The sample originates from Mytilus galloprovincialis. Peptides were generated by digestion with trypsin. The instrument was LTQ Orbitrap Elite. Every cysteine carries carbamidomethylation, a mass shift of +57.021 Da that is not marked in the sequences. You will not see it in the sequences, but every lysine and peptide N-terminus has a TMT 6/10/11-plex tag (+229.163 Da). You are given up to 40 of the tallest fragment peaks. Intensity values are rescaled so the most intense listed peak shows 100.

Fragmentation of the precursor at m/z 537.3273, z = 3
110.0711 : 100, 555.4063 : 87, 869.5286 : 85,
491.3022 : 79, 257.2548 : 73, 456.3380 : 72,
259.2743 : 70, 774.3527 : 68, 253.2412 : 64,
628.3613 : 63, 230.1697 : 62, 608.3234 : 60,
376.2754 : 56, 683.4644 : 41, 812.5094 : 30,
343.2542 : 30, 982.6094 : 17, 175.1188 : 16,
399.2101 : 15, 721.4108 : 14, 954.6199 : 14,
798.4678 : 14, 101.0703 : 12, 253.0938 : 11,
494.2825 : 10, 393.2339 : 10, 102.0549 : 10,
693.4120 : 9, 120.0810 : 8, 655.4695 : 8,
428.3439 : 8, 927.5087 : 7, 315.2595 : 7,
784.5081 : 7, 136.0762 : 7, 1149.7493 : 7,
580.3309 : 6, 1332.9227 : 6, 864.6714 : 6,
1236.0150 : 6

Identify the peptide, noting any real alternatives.
LLVQEGIHDK 0.99

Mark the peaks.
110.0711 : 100 [Imm-H], 555.4063 : 87 [b3], 869.5286 : 85 [b6],
491.3022 : 79 [y2], 257.2548 : 73 [?], 456.3380 : 72 [b2],
259.2743 : 70 [?], 774.3527 : 68 [?], 253.2412 : 64 [?],
628.3613 : 63 [y3], 230.1697 : 62 [whole tag], 608.3234 : 60 [?],
376.2754 : 56 [y1], 683.4644 : 41 [b4], 812.5094 : 30 [b5],
343.2542 : 30 [b1], 982.6094 : 17 [b7], 175.1188 : 16 [?],
399.2101 : 15 [?], 721.4108 : 14 [?], 954.6199 : 14 [a7],
798.4678 : 14 [y5], 101.0703 : 12 [Imm-Q], 253.0938 : 11 [internal-HD],
494.2825 : 10 [?], 393.2339 : 10 [?], 102.0549 : 10 [Imm-E],
693.4120 : 9 [?], 120.0810 : 8 [?], 655.4695 : 8 [a4],
428.3439 : 8 [a2], 927.5087 : 7 [y6], 315.2595 : 7 [a1],
784.5081 : 7 [a5], 136.0762 : 7 [?], 1149.7493 : 7 [?],
580.3309 : 6 [?], 1332.9227 : 6 [?], 864.6714 : 6 [?],
1236.0150 : 6 [?]
Probably mixed in: YTNILPYDHSR (3+, m/z 536.62): y1 175.1188, y3 399.2101, b2 494.2825, b3 608.3234, b4 721.4108, y6 774.3527